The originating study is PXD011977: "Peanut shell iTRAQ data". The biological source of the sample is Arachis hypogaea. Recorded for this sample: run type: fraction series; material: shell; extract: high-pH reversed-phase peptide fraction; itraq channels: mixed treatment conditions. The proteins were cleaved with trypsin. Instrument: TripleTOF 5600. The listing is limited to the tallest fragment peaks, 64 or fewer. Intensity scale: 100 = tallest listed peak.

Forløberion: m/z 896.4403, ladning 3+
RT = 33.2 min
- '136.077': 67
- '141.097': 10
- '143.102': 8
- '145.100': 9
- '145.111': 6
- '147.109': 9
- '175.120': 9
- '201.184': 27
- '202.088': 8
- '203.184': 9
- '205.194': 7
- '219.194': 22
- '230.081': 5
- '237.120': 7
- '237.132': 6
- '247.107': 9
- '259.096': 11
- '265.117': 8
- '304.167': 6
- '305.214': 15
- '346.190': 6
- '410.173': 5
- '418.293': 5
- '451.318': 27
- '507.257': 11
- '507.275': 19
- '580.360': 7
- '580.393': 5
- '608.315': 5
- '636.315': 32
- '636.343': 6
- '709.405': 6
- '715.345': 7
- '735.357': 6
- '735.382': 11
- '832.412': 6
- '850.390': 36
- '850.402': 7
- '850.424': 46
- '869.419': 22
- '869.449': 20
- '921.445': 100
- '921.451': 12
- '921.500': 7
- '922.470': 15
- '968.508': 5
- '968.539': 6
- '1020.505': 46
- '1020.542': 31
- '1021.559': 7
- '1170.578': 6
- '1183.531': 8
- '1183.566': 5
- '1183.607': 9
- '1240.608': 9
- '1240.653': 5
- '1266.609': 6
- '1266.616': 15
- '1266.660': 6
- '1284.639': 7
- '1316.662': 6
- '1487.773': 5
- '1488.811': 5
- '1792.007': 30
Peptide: [+304.2054]-SDEVDAVYTYASNVC[+57.0215]EEK[+304.2054] (99%)
Mass error: +3.6 ppm; Matched intensity: 47%; From protein: MD-2-related lipid-recognition domain-containing protein (Ahy_A07g031627, A0A445C4H6); Taxon: Arachis hypogaea; Precursor neutral mass: 2686.299 Da; Order not fixed by the main ion series: S1-D2, A11-N13
Peak annotations: 136.08 = imm Y; 247.11 = YT-H2O internal; 265.12 = YT internal; 305.21 = cleaved tag; 451.32 = y1+; 507.28 = b2+; 580.36 = y2+; 608.32 = a3+; 636.32 = b3+; 709.41 = y3+; 735.38 = b4+; 832.41 = b5-H2O+; 850.40 = b5+; 869.45 = y4+; 921.45 = b6+; 968.51 = y5+; 1020.51 = b7+; 1183.57 = b8+; 1240.61 = y8+; 1266.62 = b9-H2O+; 1284.64 = b9+